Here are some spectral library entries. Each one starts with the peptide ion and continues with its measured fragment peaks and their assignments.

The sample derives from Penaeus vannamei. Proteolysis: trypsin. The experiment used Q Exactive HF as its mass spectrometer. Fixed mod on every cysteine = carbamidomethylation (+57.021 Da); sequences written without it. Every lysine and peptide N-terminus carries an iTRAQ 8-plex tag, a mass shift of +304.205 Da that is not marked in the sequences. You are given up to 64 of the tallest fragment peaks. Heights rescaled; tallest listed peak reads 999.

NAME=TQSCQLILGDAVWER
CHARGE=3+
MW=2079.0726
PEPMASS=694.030
idx,mz,intensity,Annotation
1,451.3135,999,
2,175.1187,898,y1
3,136.0754,837,
4,219.1918,832,
5,832.3922,750,y7
6,201.1822,746,
7,965.4665,733,
8,183.1486,688,
9,211.1434,662,
10,945.4761,654,y8
11,909.4348,628,b5
12,110.0712,626,
13,244.1285,601,
14,418.2918,585,
15,1179.5964,580,
16,253.0785,515,
17,305.2072,513,
18,159.0910,501,immonium W
19,1022.5176,500,b6
20,660.3427,489,y5
21,145.0987,467,
22,203.1830,428,
23,147.1097,426,
24,221.1935,426,
25,312.1912,408,
26,141.0924,384,
27,836.4222,351,
28,294.1801,350,
29,157.0965,317,
30,534.3184,292,b2
31,323.2166,291,
32,143.0988,270,
33,102.0550,267,immonium E
34,1078.5526,263,
35,160.0871,262,
36,707.3842,260,
37,223.1994,253,
38,101.0709,242,immonium Q
39,608.3157,240,
40,354.1638,240,
41,163.1101,236,
42,158.0805,235,
43,531.3787,225,
44,197.1284,217,
45,511.7646,213,
46,163.0984,212,
47,147.0760,201,
48,721.3036,199,
49,139.0862,194,
50,185.0908,193,
51,155.0812,192,
52,149.1159,191,
53,159.1037,187,
54,404.2748,186,
55,104.0528,179,
56,1058.5819,177,
57,169.0974,175,
58,406.2527,172,b1
59,1059.5599,171,
60,621.3492,170,b3
61,311.1742,163,
62,205.1891,163,
63,145.1097,158,
64,710.3967,157,
Match probability: 0.99